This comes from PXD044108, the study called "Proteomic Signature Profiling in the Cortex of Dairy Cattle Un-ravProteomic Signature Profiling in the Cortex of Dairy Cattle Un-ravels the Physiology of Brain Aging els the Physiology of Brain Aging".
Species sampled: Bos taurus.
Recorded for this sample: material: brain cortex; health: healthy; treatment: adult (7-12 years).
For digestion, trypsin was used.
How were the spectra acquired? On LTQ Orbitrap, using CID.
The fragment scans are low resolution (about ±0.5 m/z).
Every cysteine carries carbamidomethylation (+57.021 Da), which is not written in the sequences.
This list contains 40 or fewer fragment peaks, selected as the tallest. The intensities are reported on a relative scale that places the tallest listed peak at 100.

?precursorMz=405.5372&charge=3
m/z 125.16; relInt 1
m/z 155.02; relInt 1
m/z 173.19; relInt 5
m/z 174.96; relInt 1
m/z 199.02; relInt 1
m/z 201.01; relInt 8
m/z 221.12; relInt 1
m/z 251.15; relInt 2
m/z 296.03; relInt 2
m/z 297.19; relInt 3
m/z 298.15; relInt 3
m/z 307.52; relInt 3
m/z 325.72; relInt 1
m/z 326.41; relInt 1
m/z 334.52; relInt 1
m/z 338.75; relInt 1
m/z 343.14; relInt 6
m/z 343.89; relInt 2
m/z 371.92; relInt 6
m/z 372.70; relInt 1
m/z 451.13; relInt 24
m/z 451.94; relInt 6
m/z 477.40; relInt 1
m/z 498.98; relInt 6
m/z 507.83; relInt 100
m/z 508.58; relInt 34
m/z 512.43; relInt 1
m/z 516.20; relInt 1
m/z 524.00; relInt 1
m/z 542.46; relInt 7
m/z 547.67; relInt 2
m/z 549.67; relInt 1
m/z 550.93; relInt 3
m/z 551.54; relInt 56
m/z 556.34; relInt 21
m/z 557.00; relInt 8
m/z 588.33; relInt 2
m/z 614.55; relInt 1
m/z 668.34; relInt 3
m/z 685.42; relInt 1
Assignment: LSLSEAHAACR
Confidence: confident, 99%
Mods: only the fixed ones; Backbone bonds with an ion: 5 of 10; From protein: Hyaluronan and proteoglycan link protein 2 (HAPLN2, Q0VD13); Measured neutral mass: 1213.590 Da
Marked peaks: y5++ 307.52; y6++ 343.14; y8++ 451.13; y9++ 507.83; y10++ 551.54; b2 201.01; y6-NH3 668.34; y10-H2O++ 542.46; a2 173.19